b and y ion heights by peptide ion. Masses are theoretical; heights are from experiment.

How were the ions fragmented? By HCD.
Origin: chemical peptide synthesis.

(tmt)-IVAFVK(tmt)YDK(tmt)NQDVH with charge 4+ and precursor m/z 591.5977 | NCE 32
156.0768[72] = y1
255.1452[32] = y2
343.2543[3] = b1
370.1721[2] = y3
442.3227[2] = b2
485.2694[3] = y6++
513.3598[3] = b3
558.8809[5] = b6++
584.7057[4] = b9+++
622.7200[4] = b10+++
660.4282[3] = b4
665.4062[4] = b11+++
674.3788[1] = y13+++
697.9260[6] = b8++
703.7485[100] = b12+++
736.7714[35] = b13+++

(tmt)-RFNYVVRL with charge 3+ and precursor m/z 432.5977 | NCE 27
132.1019[9] = y1
193.6393[12] = b1++
288.2030[9] = y2
324.1950[16] = b3++
387.2714[100] = y3
405.7266[18] = b4++
455.2608[56] = b5++
455.7609[22] = y7++
486.3398[48] = y4
504.7950[55] = b6++
649.4032[21] = y5
763.4461[5] = y6
909.5144[6] = b5
910.5145[5] = y7

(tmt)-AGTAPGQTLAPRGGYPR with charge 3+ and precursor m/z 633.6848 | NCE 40
175.1190[32] = y1
272.1717[14] = y2
301.2073[14] = b1
358.2288[7] = b2
401.7196[8] = y7++
435.2350[4] = y3
437.2381[6] = y8++
459.2765[34] = b3
492.2565[4] = y4
493.7802[6] = y9++
530.3136[100] = b4
544.3040[4] = y10++
549.2780[20] = y5
608.3333[2] = y11++
627.3663[2] = b5
636.8440[2] = y12++
675.8882[3] = b12++
684.3878[20] = b6
685.3704[36] = y13++
720.8890[9] = y14++
732.9097[6] = b14++
771.4128[7] = y15++
799.9235[19] = y16++
802.4318[6] = y7
812.4464[18] = b7
814.4413[12] = b15++
862.9677[11] = b16++
873.4689[18] = y8
913.4941[14] = b8
986.5530[2] = y9
1026.5781[6] = b9
1087.6007[2] = y10
1097.6152[4] = b10
1215.6593[2] = y11
1272.6808[2] = y12
1369.7335[7] = y13

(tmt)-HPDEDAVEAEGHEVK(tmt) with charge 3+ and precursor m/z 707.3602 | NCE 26
367.2291[7] = b1
371.2265[10] = y4++
376.2757[6] = y1
399.7372[6] = y5++
447.7114[4] = b6++
464.2585[2] = y6++
475.3441[9] = y2
497.2456[2] = b7++
499.7770[6] = y7++
561.7669[4] = b8++
579.3088[2] = b3
597.2855[3] = b9++
604.3867[7] = y3
649.3511[4] = y10++
661.8068[2] = b10++
690.3174[3] = b11++
706.8646[100] = y11++
741.4457[2] = y4
758.8469[6] = b12++
771.3859[4] = y12++
798.4671[5] = y5
823.3784[13] = b5
872.9024[5] = b14++
877.4257[14] = y14++
894.4155[2] = b6
927.5097[3] = y6
993.4839[2] = b7
1122.5265[3] = b8
1193.5636[2] = b9
1322.6062[3] = b10
1379.6277[3] = b11

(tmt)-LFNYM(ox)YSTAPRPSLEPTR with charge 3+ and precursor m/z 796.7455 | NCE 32
175.1190[86] = y1
276.1666[71] = y2
343.2543[57] = b1
373.2194[100] = y3
490.3227[14] = b2
502.2620[29] = y4
562.3146[29] = y10++
604.3656[29] = b3
702.3781[14] = y6
767.4290[29] = b4
795.4028[14] = b11++
799.4308[43] = y7
914.4644[14] = b5
1008.5085[57] = b15++
1023.4911[29] = y17++
1107.5587[29] = b17++

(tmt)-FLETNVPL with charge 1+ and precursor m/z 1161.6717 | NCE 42
229.1547[9] = y2
377.2386[100] = b1
490.3227[47] = b2
619.3653[73] = b3
720.4130[29] = b4
834.4559[23] = b5

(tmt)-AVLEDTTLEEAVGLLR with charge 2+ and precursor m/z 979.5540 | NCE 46
175.1190[45] = y1
288.2030[6] = y2
301.2073[100] = b1
400.2757[53] = b2
401.2871[7] = y3
458.3085[9] = y4
513.3598[24] = b3
557.3770[5] = y5
628.4141[19] = y6
642.4024[17] = b4
757.4293[38] = b5
858.4770[10] = b6
886.4993[3] = y8
959.5247[13] = b7
999.5833[3] = y9
1072.6088[3] = b8
1100.6310[3] = y10
1201.6787[13] = y11
1316.7056[3] = y12
1330.6940[2] = b10
1445.7482[1] = y13
1558.8323[1] = y14

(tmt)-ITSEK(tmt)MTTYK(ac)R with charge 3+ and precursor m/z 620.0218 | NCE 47
175.1190[100] = y1
343.2543[39] = b1
444.3019[18] = b2
508.2878[10] = y3
509.3209[24] = b5++
531.3340[14] = b3
574.8411[12] = b6++
599.8444[4] = y7++
609.3355[10] = y4
625.3649[11] = b7++
660.3766[22] = b4
675.8888[5] = b8++
710.3832[13] = y5
758.4056[4] = y10++
841.4236[10] = y6

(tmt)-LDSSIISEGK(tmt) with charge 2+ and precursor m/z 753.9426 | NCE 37
343.2543[37] = b1
376.2757[25] = y1
433.2972[80] = y2
458.2812[100] = b2
545.3132[23] = b3
562.3398[28] = y3
632.3453[66] = b4
649.3718[86] = y4
745.4293[95] = b5
762.4559[56] = y5
858.5134[60] = b6
875.5400[20] = y6
945.5454[23] = b7
962.5720[16] = y7
1049.6040[52] = y8
1074.5880[24] = b8
1131.6095[11] = b9
1164.6310[35] = y9

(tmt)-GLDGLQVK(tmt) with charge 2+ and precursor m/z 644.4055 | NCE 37
287.1917[22] = b1
376.2757[53] = y1
400.2757[16] = b2
475.3441[29] = y2
515.3027[100] = b3
572.3242[21] = b4
603.4027[24] = y3
685.4082[28] = b5
716.4868[7] = y4
773.5082[66] = y5
813.4668[47] = b6
888.5352[16] = y6
912.5352[21] = b7
1001.6193[6] = y7

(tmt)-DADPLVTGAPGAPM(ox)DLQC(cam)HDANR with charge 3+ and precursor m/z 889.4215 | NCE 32
175.1190[14] = y1
289.1619[5] = y2
345.1971[8] = b1
360.1990[22] = y3
386.6614[3] = y6++
416.2343[3] = b2
475.2259[13] = y4
507.2327[6] = y8++
531.2612[98] = b3
564.7462[3] = y9++
612.2849[13] = y5
628.3140[28] = b4
638.2639[2] = y10++
686.7903[53] = y11++
722.3088[9] = y12++
741.3980[100] = b5
772.3155[20] = y6
799.3459[57] = y14++
834.8645[3] = y15++
840.4664[49] = b6
900.3741[13] = y7
941.5141[10] = b7
998.5356[32] = b8
1013.4581[20] = y8
1069.5728[72] = b9
1128.4851[12] = y9
1223.6470[6] = b11
1275.5205[3] = y10
1294.6841[11] = b12
1372.5732[26] = y11
1443.6104[3] = y12
1597.6846[18] = y14

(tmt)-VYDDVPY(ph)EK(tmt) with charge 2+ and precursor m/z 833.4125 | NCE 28
329.2386[44] = b1
376.2757[33] = y1
492.3019[17] = b2
505.3183[7] = y2
607.3289[59] = b3
722.3558[100] = b4
821.4243[82] = b5
845.4008[95] = y4
944.4692[70] = y5
1059.4961[32] = y6
1174.5231[11] = y7
1290.5493[7] = b8
1337.5864[16] = y8